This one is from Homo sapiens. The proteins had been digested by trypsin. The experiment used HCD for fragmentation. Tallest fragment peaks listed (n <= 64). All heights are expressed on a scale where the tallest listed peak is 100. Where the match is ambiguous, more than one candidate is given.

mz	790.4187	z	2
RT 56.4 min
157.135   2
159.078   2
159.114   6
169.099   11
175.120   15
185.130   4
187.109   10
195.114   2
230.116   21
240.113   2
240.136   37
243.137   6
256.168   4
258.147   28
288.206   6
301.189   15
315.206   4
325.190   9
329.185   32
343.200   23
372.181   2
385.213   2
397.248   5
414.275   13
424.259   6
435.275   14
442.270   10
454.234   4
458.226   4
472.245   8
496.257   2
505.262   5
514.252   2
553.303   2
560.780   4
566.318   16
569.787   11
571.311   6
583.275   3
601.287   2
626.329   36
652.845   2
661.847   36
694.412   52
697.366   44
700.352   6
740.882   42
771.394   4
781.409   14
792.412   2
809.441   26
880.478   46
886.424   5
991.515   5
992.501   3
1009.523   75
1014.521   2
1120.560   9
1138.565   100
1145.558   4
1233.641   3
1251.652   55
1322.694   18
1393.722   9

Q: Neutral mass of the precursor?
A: Multiplying (m/z − 1.00728) by 2 gives a neutral mass of 1578.823 Da.

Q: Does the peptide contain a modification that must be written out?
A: No modifications to list.

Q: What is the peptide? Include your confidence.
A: VSAALEEADKMFLR - 99%

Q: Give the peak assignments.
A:
157.135  internal AL-CO
159.078  internal SA
159.114  a2
169.099  b2-H2O
175.120  y1
185.130  internal AL
187.109  b2
230.116  internal SAA
240.136  b3-H2O
243.137  internal LE
256.168  internal AAL
258.147  b3
288.206  y2
301.189  a4
329.185  b4
343.200  internal SAAL
372.181  internal LEE
385.213  internal AALE
414.275  a5
424.259  b5-H2O
435.275  y3
442.270  b5
496.257  y8-H2O^2
505.262  y8^2
553.303  b6-H2O
560.780  y9-H2O^2
566.318  y4
569.787  y9^2
571.311  b6
626.329  y10^2
652.845  y11-H2O^2
661.847  y11^2
694.412  y5
697.366  y12^2
700.352  b7
740.882  y13^2
771.394  b8
781.409  p-H2O^2
792.412  y6-NH3
809.441  y6
880.478  y7
886.424  b9
991.515  y8-H2O
992.501  y8-NH3
1009.523  y8
1014.521  b10
1120.560  y9-H2O
1138.565  y9
1145.558  b11
1233.641  y10-H2O
1251.652  y10
1322.694  y11
1393.722  y12

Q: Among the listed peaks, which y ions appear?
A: y1, y2, y3, y4, y5, y6, y7, y8, y9, y10, y11, y12 and y13.

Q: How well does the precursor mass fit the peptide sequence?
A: The error is +9.7 ppm, given a calculated m/z of 790.4111.

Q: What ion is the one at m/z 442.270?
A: Assignment for m/z 442.270: b5, i.e. the first 5 residues (VSAAL), charge 1+.